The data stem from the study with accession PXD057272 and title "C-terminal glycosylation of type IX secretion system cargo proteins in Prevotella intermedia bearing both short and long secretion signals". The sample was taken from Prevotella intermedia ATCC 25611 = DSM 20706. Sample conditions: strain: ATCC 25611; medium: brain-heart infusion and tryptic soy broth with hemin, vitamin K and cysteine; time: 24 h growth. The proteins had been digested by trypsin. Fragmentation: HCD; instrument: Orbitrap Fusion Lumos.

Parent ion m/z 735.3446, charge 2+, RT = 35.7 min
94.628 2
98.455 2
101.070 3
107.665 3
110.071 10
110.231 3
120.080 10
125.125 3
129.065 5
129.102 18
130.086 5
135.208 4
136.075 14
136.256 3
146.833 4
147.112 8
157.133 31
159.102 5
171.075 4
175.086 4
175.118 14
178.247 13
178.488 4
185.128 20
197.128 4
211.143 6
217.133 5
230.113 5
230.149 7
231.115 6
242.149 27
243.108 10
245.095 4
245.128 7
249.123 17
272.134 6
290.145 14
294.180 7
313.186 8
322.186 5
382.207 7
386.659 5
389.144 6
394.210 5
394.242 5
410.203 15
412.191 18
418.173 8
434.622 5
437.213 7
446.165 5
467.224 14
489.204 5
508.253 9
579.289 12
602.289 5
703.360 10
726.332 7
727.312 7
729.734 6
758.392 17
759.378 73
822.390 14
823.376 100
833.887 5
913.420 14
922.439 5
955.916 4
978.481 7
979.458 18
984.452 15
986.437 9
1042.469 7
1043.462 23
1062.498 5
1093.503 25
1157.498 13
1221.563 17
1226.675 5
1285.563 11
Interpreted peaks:
y1 +R: 175.118
y2 +N(deam): 290.145
y3 +F: 437.213
y4 +A: 508.253
y5 +A: 579.289
y7 +PM(ox): 823.376
y7++: 412.191
y8 +Y: 986.437
y9 +G: 1043.462
y10 +N: 1157.498
y12 +GA: 1285.563
b2 +AL: 185.128
b3 +G: 242.149
b4 +A: 313.186
y2-H2O: 272.134
y7-CH4SO: 759.378
y8-CH4SO: 922.439
y9-CH4SO: 979.458
y10-CH4SO: 1093.503
y12-CH4SO: 1221.563
b5-NH3: 410.203
b6-NH3: 467.224
a2: 157.133
internal GA-CO: 101.070
internal GA: 129.065
internal GAN: 243.108
internal PM(ox): 245.095
imm F: 120.080
imm Y: 136.075
Likeliest peptide: ALGANGYPM(ox)AAFN(deam)R
ID confidence: 0.98
Modifications: oxidation on M9 and deamidation on N13 | Formula: C64H96N18O20S | Monoisotopic mass: 1468.6769 Da | Precursor error: -1.5 ppm | Bonds covered: 11 of 13 | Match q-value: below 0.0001 | Neutral mass: 1468.675 Da